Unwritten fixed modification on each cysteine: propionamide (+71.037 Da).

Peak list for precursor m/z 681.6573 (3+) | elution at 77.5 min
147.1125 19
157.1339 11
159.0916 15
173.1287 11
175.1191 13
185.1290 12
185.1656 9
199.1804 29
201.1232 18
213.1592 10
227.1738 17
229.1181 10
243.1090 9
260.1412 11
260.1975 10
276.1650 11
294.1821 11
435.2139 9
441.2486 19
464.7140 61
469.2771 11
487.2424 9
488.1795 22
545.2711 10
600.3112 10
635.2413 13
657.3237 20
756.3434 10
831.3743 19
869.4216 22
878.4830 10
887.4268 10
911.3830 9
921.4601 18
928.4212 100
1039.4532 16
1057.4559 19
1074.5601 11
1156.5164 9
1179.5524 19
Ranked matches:
  LIQNMDATVEPCTDFFK: almost certain
Formula: C90H139N21O29S2 | Source protein: Neprilysin (MME, E1BPL8) | Species: Bos taurus
Peak identities:
147.1125 19 y1
157.1339 11 n/a
159.0916 15 n/a
173.1287 11 int. TV-CO
175.1191 13 n/a
185.1290 12 n/a
185.1656 9 n/a
199.1804 29 a2
201.1232 18 int. TV
213.1592 10 n/a
227.1738 17 b2
229.1181 10 int. VE
243.1090 9 int. QN
260.1412 11 n/a
260.1975 10 n/a
276.1650 11 n/a
294.1821 11 y2
435.2139 9 n/a
441.2486 19 y3
464.7140 61 y7(2+)
469.2771 11 b4
487.2424 9 n/a
488.1795 22 int. PCTD
545.2711 10 n/a
600.3112 10 b5
635.2413 13 n/a
657.3237 20 y5
756.3434 10 n/a
831.3743 19 y6
869.4216 22 b8-H2O
878.4830 10 n/a
887.4268 10 b8
911.3830 9 y7-NH3
921.4601 18 n/a
928.4212 100 y7
1039.4532 16 y8-H2O
1057.4559 19 y8
1074.5601 11 n/a
1156.5164 9 y9
1179.5524 19 n/a

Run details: The sample under study is from Bos taurus. Experimental condition: strain: German Holstein; material: kidney cortex and medulla; medium: total mixed ration, 15% crude protein. Proteins were cut into peptides with trypsin. Instrument = Q Exactive HF.